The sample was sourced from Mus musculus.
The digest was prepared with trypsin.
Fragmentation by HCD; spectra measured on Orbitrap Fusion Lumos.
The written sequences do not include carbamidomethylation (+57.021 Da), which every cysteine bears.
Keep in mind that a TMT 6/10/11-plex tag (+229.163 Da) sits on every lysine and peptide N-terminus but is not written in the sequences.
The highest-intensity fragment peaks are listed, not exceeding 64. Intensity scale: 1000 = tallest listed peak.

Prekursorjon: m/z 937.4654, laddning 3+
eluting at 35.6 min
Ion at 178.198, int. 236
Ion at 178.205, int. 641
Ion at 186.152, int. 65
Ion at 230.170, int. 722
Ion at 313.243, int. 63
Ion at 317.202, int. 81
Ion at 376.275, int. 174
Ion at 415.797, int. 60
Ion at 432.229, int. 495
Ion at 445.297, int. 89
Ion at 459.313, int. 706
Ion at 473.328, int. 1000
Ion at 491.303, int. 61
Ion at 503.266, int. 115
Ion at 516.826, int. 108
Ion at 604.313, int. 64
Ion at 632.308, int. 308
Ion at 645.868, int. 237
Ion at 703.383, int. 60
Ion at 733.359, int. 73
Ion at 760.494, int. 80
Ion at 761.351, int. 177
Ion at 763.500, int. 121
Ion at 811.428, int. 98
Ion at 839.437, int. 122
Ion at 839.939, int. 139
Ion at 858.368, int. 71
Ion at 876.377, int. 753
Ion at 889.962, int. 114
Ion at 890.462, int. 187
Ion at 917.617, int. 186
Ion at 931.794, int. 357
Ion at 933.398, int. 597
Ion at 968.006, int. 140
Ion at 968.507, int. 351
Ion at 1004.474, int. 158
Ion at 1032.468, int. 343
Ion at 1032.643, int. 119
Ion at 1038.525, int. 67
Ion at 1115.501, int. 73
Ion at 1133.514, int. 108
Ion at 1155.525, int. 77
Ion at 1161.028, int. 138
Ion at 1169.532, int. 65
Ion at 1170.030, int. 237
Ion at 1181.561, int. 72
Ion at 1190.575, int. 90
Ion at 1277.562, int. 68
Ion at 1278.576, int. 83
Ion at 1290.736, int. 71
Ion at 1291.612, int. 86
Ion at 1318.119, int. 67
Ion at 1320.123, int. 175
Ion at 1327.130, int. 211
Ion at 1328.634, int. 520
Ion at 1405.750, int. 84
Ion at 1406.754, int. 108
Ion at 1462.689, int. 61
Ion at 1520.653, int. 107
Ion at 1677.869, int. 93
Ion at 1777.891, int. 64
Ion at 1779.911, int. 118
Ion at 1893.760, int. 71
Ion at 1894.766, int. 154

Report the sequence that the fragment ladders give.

Taking the precursor at m/z 937.4654 with its charge of 3+, we get a neutral mass of 2809.374 Da.

From a start of water plus a proton (19.018), the y ions read from the C-terminal end:
y1 376.275: +357.257 = K(+229.16)
y2 473.328: +97.053 = P
y4 917.617: +444.289 = a gap (could be K(+229.16) + S, in either order)
y5 1032.643: +115.026 = D
y7 1290.736: +258.093 = tentatively E + E
y8 1405.750: +115.014 = D
y ion 1677.869: +272.119 = unidentified residues
Delta (MH+ - last y): 1132.51 = unidentified residues

b ladder (N-terminus first), start = proton (1.007):
b1 317.202: +316.195 = S with the terminal +229.16
b2 432.229: +115.027 = D
b3 503.266: +71.037 = A
b4 632.308: +129.042 = E
b5 761.351: +129.043 = E
b6 876.377: +115.026 = D
b7 933.398: +57.021 = G
b8 1032.468: +99.070 = V
b9 1133.514: +101.046 = T
b11 1277.562: +144.048 = a gap (could be G + S, in either order)
b13 1520.653: +243.091 = a gap (could be D + Q, or E + N, or G + W, in either order)
b ion 1893.760: +373.107 = unidentified residues

The complement of y 1405.750 lies 128.08 from b 1277.562: Q

That gives SDAEEDGVT<144.048>QD<258.093>D<444.289>PK; these steps do not settle the rest.

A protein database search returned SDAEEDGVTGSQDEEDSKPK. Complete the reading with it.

- GS: calculated 144.053, observed 144.048
- EE: calculated 258.085, observed 258.093
- SK[+229.1629]: calculated 444.290, observed 444.289
Peptide mass: 2809.371 Da (calculated).

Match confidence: confident
Peak identities:
  230.170 intact tag
  317.202 b(1)
  376.275 y(1)
  415.797 y(3)^2
  432.229 b(2)
  445.297 internal SK
  459.313 y(4)^2
  473.328 y(2)
  503.266 b(3)
  516.826 y(5)^2
  604.313 a(4)
  632.308 b(4)
  645.868 y(7)^2
  703.383 y(8)^2
  733.359 a(5)
  761.351 b(5)
  839.437 y(11)^2
  839.939 y(11)^2 M+1
  858.368 b(6)-18
  876.377 b(6)
  889.962 y(12)^2
  890.462 y(12)^2 M+1
  917.617 y(4)
  931.794 p-17^3
  933.398 b(7)
  968.006 y(14)^2
  1004.474 a(8)
  1032.468 b(8)
  1032.643 y(5)
  1115.501 b(9)-18
  1133.514 b(9)
  1161.028 b(18)-17^2
  1169.532 b(18)^2
  1181.561 y(18)-17^2
  1277.562 b(11)
  1278.576 b(11) M+1
  1290.736 y(7)
  1405.750 y(8)
  1406.754 y(8) M+1
  1520.653 b(13)
  1677.869 y(11)
  1893.760 b(16)
  1894.766 b(16) M+1